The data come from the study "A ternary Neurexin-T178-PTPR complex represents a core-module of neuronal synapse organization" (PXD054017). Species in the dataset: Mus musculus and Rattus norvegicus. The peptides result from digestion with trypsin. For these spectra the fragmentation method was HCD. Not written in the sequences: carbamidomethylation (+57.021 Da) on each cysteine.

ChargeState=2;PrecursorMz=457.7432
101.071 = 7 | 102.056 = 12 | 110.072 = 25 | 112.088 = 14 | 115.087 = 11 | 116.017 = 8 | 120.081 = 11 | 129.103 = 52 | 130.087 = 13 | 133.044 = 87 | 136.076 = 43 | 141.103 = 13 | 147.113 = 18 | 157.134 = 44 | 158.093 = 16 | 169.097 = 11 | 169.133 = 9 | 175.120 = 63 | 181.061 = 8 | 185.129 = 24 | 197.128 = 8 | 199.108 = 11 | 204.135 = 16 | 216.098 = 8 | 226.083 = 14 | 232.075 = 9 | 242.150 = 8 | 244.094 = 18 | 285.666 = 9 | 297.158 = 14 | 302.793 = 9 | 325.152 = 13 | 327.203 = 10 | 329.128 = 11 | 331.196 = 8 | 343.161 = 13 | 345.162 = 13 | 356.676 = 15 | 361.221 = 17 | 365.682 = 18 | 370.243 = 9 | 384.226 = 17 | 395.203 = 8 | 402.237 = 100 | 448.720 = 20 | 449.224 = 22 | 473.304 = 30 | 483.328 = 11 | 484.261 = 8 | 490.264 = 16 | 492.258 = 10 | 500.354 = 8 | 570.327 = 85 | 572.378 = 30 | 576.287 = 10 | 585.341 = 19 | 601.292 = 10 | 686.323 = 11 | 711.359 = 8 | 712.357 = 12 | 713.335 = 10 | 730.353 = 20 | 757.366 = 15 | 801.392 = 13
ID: LACPAPTGK (secure)
Modified residues: only the fixed ones | Chemical formula: C39H67N11O12S | Monoisotopic mass: 913.4691 Da | Precursor error: +3.0 ppm | Explained intensity: 46% | Backbone bonds with an ion: 6 of 8 | Stretches of unproven order: P4-A5, P6-T7
What each peak is:
129.103: y1-H2O
130.087: y1-NH3
133.044: Imm-C(cam)
147.113: y1
157.134: a2
185.129: b2
204.135: y2
285.666: y6++
329.128: ACP internal
345.162: b3
356.676: y7-H2O++
365.682: y7++
384.226: y4-H2O
402.237: y4
570.327: y6
711.359: b7
713.335: y7-NH3
730.353: y7
801.392: y8